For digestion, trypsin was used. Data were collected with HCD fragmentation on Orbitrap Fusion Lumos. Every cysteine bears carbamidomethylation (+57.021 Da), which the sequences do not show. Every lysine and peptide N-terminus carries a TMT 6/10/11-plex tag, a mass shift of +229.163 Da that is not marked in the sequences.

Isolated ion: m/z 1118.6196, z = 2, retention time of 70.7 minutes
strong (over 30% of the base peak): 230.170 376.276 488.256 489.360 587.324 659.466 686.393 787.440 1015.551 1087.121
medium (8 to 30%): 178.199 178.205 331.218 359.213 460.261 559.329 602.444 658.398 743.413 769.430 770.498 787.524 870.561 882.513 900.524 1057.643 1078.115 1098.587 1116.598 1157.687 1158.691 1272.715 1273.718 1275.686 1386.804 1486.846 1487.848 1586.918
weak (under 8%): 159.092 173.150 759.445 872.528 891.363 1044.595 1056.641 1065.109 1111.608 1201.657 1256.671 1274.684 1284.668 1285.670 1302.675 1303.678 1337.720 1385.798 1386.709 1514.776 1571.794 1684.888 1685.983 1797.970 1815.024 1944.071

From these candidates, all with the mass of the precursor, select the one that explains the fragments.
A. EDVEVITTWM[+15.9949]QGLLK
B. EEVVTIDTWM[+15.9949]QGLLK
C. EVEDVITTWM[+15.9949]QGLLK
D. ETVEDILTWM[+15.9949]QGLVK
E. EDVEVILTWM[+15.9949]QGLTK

Option B. Totals of matched b and y ions: 9 for A, 14 for B, 10 for C, 4 for D and 2 for E.

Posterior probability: 99%
Peak identities: 376.276: y1, 489.360: y2, 602.444: y3, 659.466: y4, 787.524: y5, 359.213: b1, 488.256: b2, 587.324: b3, 686.393: b4, 787.440: b5, 900.524: b6, 1015.551: b7, 1116.598: b8, 1302.675: b9, 770.498: y5-17, 870.561: y6-64, 1056.641: y7-64, 1157.687: y8-64, 1272.715: y9-64, 1385.798: y10-64, 1486.846: y11-64, 769.430: b5-18, 882.513: b6-18, 1098.587: b8-18, 1284.668: b9-18, 331.218: a1, 460.261: a2, 559.329: a3, 658.398: a4, 759.445: a5, 872.528: a6, 1274.684: a9, 159.092: imm(W), 230.170: whole tag, 1158.691: y8-64+i, 1273.718: y9-64+i, 1285.670: b9-18+i, 1303.678: b9+i, 1386.804: y10-64+i